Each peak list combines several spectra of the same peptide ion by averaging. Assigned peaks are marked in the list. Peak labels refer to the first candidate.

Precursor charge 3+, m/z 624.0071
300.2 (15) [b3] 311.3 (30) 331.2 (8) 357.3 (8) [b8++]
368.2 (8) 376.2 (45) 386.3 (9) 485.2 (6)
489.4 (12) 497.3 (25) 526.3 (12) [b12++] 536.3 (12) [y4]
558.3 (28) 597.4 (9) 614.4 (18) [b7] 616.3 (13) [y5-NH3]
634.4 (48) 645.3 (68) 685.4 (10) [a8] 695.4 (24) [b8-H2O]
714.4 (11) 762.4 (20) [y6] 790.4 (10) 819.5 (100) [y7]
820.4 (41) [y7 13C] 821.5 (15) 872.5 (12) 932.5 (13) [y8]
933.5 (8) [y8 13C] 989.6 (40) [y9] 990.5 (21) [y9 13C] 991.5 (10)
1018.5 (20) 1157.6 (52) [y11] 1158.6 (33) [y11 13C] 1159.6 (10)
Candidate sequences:
1. VTVVASGVPAGLGEPVFDR	good
PTMs: none
Chemical formula: C84H136N22O26
Monoisotopic mass: 1868.9996 Da
Share of listed intensity explained: 53%
Protein match: Chorismate synthase (aroC, P12008)
Protein positions: 207-225
Protein's organism: Escherichia coli
Order not fixed by the main ion series: V1-V3, V4-G7, P9-A10, E14-P15, V16-R19

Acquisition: The sample was obtained from Escherichia coli. For these spectra the fragmentation method was HCD. MS2 resolution: low (0.5 m/z tolerance).